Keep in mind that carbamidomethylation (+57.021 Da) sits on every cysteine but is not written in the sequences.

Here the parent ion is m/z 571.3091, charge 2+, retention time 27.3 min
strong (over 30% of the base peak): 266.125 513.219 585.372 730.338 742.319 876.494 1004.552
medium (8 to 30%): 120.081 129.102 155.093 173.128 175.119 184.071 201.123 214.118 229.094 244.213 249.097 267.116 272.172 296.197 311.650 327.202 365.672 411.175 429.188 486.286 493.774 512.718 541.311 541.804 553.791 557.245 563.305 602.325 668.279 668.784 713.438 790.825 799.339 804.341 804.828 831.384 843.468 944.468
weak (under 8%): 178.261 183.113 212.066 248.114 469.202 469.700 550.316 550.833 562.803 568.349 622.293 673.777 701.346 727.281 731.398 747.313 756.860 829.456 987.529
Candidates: {"HQYQPLSLR": 0.99}
Modifications: none | Formula: C51H80N16O14 | Mass error: -0.3 ppm | Bond coverage: 5 of 8 | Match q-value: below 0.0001 | Protein match: Large ribosomal subunit protein uL15m (Mrpl15, Q9CPR5) | Measured neutral mass: 1140.604 Da | Order not shown by the fragments: P5-L8
Peak annotations: {"175.119": "y(1)", "585.372": "y(5)", "876.494": "y(7)", "1004.552": "y(8)", "266.125": "b(2)", "429.188": "b(3)", "557.245": "b(4)", "568.349": "y(5)-NH3", "987.529": "y(8)-NH3", "493.774": "y(8)-H2O²⁺", "248.114": "b(2)-H2O", "249.097": "b(2)-NH3", "411.175": "b(3)-H2O"}

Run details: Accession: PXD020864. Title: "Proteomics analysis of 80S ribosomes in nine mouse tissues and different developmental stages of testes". The origin of the sample is Mus musculus. Experimental condition: material: kidney; time: adult; extract: 80S ribosome (monosome) proteins. The digest was prepared with trypsin. Precursors were fragmented using HCD; instrument: Orbitrap Fusion Lumos.